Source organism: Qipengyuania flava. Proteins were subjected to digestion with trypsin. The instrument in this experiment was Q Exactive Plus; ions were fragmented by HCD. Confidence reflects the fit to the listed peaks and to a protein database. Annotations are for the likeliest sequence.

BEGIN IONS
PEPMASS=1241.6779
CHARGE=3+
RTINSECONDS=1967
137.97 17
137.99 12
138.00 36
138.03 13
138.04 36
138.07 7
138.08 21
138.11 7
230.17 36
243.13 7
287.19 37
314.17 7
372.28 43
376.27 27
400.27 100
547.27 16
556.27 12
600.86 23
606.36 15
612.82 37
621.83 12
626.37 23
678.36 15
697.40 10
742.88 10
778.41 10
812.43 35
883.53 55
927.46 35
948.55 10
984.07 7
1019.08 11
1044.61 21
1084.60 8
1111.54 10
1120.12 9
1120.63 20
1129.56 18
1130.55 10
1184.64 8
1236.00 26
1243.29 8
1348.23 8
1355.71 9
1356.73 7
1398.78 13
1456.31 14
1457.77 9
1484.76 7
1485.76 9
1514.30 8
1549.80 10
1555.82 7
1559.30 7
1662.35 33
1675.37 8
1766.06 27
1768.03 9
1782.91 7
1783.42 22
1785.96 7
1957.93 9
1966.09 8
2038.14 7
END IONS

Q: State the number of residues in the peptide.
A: It contains 30 residues.

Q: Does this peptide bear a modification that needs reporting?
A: Yes, specifically a TMT 6/10/11-plex tag on the N-terminus and a TMT 6/10/11-plex tag on K30.

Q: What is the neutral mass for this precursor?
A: Take the m/z, subtract 1.00728, multiply what remains by 3, and you get 3722.012 Da.

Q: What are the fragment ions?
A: 376.27: y(1) | 606.36: y(3) | 1044.61: y(7) | 600.86: y(8)²⁺ | 1766.06: y(13) | 883.53: y(13)²⁺ | 1019.08: y(16)²⁺ | 1084.60: y(17)²⁺ | 1120.12: y(18)²⁺ | 1184.64: y(19)²⁺ | 1398.78: y(23)²⁺ | 1456.31: y(24)²⁺ | 1662.35: y(28)²⁺ | 287.19: b(1) | 400.27: b(2) | 626.37: b(4) | 697.40: b(5) | 812.43: b(6) | 927.46: b(7) | 1129.56: b(9) | 1355.71: b(11) | 1484.76: b(12) | 1555.82: b(13) | 1957.93: b(17) | 1111.54: b(9)-H2O | 372.28: a(2) | 1236.00: prec-NH3³⁺ | 243.13: int LE | 314.17: int LEA | 230.17: cleaved tag | 1120.63: y(18)²⁺ isotope | 1485.76: b(12) isotope

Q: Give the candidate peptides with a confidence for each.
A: [TMT6plex]-GLPEADDTTILEAMAAEPILIERPLVETEK[TMT6plex] (confidence 99%)

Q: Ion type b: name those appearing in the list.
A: b1, b2, b4, b5, b6, b7, b9, b11, b12, b13 and b17.

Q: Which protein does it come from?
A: Arsenate reductase (arsC, A0A5P6NA66), residues 70 to 99.

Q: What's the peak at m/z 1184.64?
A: Peak at m/z 1184.64, assigned y(19)²⁺: the last 19 residues (EAMAAEPILIERPLVETEK), charge 2+.